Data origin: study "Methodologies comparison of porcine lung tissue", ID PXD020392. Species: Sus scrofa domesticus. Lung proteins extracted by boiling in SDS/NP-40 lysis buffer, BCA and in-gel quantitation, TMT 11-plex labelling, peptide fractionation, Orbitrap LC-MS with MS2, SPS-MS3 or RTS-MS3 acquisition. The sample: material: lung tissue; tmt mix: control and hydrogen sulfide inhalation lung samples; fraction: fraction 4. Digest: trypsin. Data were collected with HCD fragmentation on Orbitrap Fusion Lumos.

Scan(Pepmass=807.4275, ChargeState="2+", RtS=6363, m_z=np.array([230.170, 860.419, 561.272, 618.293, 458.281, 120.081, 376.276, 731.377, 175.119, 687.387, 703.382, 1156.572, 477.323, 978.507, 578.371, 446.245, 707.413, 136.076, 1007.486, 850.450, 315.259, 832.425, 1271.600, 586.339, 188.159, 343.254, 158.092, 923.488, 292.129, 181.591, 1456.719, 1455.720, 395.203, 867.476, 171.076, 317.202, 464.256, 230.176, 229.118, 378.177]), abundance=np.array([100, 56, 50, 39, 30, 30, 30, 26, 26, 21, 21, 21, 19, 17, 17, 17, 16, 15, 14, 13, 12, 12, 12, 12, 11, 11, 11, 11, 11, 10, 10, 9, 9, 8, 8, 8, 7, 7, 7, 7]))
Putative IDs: {"[TMT6plex]-IN[Deamidated]QTYQLQYGR": "confident, 99%"}
Formula: C69[13C]4H113N18[15N]O22
Calculated mass: 1612.8412 Da
Error: -0.5 ppm
Share of listed intensity explained: 41%
Cleavages seen: 8 of 10
Fragment annotation: [(136.076, "immonium Y"), (158.092, "y1-NH3"), (175.119, "y1"), (230.170, "cleaved tag"), (315.259, "a1"), (343.254, "b1"), (378.177, "y3-NH3"), (395.203, "y3"), (458.281, "b2"), (586.339, "b3"), (687.387, "b4"), (850.450, "b5"), (978.507, "b6"), (1156.572, "y9"), (1271.600, "y10")]